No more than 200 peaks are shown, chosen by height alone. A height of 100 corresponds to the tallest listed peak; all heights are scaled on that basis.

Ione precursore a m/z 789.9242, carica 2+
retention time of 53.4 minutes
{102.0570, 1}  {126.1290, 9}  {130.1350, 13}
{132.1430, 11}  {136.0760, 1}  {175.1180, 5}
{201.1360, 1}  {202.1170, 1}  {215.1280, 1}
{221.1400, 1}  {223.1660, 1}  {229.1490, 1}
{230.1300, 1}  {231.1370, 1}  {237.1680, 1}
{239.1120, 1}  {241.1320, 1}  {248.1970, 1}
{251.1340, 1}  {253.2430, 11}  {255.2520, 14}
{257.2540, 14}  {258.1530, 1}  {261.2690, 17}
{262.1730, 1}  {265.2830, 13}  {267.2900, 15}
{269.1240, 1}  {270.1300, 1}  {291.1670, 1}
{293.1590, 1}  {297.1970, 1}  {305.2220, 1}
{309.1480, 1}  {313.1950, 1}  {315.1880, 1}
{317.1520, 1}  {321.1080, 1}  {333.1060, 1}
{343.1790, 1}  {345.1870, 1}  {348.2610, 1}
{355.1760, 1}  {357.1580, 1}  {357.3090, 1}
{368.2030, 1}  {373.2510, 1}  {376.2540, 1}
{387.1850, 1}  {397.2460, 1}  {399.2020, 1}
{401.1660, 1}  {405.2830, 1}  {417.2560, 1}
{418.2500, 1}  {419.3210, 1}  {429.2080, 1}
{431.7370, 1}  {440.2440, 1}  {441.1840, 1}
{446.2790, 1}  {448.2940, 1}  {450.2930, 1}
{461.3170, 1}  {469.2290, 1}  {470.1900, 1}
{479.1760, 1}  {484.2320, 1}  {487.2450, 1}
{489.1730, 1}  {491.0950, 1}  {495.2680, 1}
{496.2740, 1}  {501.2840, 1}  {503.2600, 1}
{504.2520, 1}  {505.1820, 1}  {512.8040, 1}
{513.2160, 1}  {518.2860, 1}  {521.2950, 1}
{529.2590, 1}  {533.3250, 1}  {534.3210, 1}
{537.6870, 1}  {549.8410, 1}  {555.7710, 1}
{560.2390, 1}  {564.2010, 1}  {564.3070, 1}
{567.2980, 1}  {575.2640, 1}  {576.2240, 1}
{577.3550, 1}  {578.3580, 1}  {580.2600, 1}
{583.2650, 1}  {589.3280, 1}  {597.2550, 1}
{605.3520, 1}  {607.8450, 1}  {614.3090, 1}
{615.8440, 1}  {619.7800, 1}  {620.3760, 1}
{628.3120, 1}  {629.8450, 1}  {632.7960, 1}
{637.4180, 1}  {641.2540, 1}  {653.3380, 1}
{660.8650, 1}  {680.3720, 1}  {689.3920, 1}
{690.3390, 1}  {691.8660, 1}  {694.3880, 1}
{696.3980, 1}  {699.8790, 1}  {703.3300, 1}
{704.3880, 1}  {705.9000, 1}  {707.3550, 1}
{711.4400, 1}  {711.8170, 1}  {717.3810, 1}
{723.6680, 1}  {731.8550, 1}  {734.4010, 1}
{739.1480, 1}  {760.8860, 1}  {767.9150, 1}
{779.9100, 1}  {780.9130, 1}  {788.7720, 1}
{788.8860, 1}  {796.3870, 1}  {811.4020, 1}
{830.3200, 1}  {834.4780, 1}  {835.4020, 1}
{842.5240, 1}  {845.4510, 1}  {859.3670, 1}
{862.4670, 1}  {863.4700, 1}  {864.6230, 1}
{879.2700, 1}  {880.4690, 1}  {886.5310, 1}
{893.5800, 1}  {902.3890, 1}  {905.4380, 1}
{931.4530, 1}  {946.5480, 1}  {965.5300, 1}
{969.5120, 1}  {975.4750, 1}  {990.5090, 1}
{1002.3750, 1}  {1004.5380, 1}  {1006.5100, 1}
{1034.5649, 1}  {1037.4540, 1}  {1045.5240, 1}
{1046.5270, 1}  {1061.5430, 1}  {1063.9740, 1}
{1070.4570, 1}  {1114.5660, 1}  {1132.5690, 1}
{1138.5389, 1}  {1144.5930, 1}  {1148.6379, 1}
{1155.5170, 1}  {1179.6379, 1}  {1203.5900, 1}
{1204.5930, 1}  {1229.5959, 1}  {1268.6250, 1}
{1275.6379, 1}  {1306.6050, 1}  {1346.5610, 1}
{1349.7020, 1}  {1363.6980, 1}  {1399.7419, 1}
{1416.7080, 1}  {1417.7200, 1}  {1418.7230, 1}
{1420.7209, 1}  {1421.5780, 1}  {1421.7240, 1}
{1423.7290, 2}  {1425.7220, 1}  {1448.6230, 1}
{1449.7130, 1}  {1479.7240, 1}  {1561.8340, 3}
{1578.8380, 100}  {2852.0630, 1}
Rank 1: [+304.2071]-AASAEQQATIER 0.60; another sequence or form 0.40
Observed mass: 1577.834 Da
Peak assignments: 126.1290 tag reporter, 130.1350 tag reporter, 132.1430 tag reporter, 175.1180 y1, 348.2610 a1, 376.2540 b1, 518.2860 y4, 534.3210 b3, 589.3280 y5, 605.3520 b4, 717.3810 y6, 734.4010 b5, 845.4510 y7, 862.4670 b6, 863.4700 b6+i, 990.5090 b7, 1045.5240 y9, 1046.5270 y9+i, 1061.5430 b8, 1114.5660 y10-H2O, 1132.5690 y10, 1144.5930 b9-H2O, 1203.5900 y11, 1204.5930 y11+i, 1578.8380 precursor

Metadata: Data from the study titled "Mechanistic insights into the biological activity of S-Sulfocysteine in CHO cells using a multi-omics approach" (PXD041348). Source organism: Cricetulus griseus. Sample details: run type: fraction series; strain: CHO-K1 GS; material: cells; extract: tryptic peptides, high pH reversed-phase fraction; fraction: fraction 1. Peptides were generated by digestion with trypsin. Acquisition instrument: timsTOF Pro.